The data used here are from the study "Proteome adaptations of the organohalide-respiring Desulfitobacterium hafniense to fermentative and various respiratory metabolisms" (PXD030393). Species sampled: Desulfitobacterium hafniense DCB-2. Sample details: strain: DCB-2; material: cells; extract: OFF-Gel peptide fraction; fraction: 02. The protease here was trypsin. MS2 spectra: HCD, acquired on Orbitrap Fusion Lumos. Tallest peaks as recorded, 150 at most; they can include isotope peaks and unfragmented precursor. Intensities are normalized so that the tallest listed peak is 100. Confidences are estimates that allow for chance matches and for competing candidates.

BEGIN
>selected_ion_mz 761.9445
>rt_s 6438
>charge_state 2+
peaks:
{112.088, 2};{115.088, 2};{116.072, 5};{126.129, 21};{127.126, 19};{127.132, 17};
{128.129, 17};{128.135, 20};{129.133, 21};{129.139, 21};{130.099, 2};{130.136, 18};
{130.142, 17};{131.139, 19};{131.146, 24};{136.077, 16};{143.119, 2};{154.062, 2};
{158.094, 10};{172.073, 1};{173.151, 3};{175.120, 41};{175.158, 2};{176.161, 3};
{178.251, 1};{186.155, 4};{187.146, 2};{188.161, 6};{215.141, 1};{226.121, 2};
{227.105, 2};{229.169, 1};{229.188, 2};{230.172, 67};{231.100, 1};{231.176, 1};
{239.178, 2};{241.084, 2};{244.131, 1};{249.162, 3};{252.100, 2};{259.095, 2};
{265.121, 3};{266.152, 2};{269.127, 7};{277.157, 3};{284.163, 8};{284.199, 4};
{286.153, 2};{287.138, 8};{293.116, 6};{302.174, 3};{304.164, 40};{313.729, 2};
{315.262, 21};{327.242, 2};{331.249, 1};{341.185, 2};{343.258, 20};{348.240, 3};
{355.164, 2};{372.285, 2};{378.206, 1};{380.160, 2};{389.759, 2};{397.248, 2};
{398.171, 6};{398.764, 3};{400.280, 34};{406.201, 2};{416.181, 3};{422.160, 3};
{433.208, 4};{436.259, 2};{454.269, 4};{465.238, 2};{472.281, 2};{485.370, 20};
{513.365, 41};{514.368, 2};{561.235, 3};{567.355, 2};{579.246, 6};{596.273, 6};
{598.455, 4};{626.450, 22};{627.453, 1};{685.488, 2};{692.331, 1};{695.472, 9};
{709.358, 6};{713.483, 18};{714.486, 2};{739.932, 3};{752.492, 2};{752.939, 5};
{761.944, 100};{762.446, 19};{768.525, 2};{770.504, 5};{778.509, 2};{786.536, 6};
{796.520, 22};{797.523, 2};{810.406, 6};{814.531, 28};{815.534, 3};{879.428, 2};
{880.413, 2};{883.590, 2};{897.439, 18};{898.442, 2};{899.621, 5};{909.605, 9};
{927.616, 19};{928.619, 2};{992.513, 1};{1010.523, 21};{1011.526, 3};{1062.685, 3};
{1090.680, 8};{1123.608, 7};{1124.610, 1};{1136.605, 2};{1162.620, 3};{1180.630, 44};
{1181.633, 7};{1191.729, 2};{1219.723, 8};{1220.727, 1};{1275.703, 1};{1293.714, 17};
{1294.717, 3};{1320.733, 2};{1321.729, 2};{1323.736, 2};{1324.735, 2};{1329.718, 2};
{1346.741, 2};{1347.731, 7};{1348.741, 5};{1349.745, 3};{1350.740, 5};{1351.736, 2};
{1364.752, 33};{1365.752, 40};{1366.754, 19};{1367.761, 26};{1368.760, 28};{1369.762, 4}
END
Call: (tmt)-LGIISTLYEER
Certainty: very high, 99%
Close rivals: n/a
Intensity explained: 77% | Bonds covered: 10 of 10 | From protein: Ribonucleoside-diphosphate reductase (Dhaf_0267, B8G0R6) | Location: 537-547 | Protein's organism: Desulfitobacterium hafniense | Neutral mass: 1521.874 Da
What each peak is:
| m/z | ion |
|---|---|
| 761.944 | parent++ |
| 230.172 | cleaved tag |
| 1180.630 | y10+ |
| 513.365 | b3+ |
| 175.120 | y1+ |
| 304.164 | y2+ |
| 400.280 | b2+ |
| 814.531 | b6+ |
| 131.146 | reporter ion |
| 796.520 | b6-H2O+ |
| 626.450 | b4+ |
| 129.139 | reporter ion |
| 315.262 | a1+ |
| 129.133 | reporter ion |
| 126.129 | reporter ion |
| 1010.523 | y8+ |
| 128.135 | reporter ion |
| 485.370 | a3+ |
| 343.258 | b1+ |
| 927.616 | b7+ |
| 131.139 | reporter ion |
| 762.446 | parent++ 13C |
| 127.126 | reporter ion |
| 897.439 | y7+ |
| 130.136 | reporter ion |
| 713.483 | b5+ |
| 128.129 | reporter ion |
| 130.142 | reporter ion |
| 127.132 | reporter ion |
| 136.077 | Y immonium |
| 158.094 | y1-NH3+ |
| 695.472 | b5-H2O+ |
| 909.605 | b7-H2O+ |
| 284.163 | internal IST-H2O |
| 1090.680 | b8+ |
| 1219.723 | b9+ |
| 287.138 | y2-NH3+ |
| 1181.633 | y10+ 13C |
| 1123.608 | y9+ |
| 293.116 | internal YE |
| 786.536 | a6+ |
| 709.358 | y5+ |
| 596.273 | y4+ |
| 810.406 | y6+ |
| 579.246 | y4-NH3+ |
| 899.621 | a7+ |
| 752.939 | parent-H2O++ |
| 598.455 | a4+ |
| 433.208 | y3+ |
| 284.199 | internal GII |
| 265.121 | internal YE-CO |
| 1011.526 | y8+ 13C |
| 302.174 | internal IST |
| 416.181 | y3-NH3+ |
| 249.162 | internal LY-CO |
| 1162.620 | y10-H2O+ |
| 1062.685 | a8+ |
| 815.534 | b6+ 13C |
| 277.157 | internal LY |
| 422.160 | internal YEE |
| 112.088 | R-NH3 immonium |
| 372.285 | a2+ |
| 286.153 | y2-H2O+ |
| 928.619 | b7+ 13C |
| 514.368 | b3+ 13C |
| 259.095 | internal EE |
| 879.428 | y7-H2O+ |
| 465.238 | internal STLY |
| 241.084 | internal EE-H2O |
| 685.488 | a5+ |
| 898.442 | y7+ 13C |
| 406.201 | internal LYE |
| 1191.729 | a9+ |
| 187.146 | internal TL-CO |
| 714.486 | b5+ 13C |
| 880.413 | y7-NH3+ |
| 797.523 | b6-H2O+ 13C |
| 692.331 | y5-NH3+ |
| 992.513 | y8-H2O+ |
| 1220.727 | b9+ 13C |
| 215.141 | internal TL |
| 231.176 | cleaved tag 13C |
| 627.453 | b4+ 13C |
| 1124.610 | y9+ 13C |
| 378.206 | internal TLY |
| 231.100 | internal EE-CO |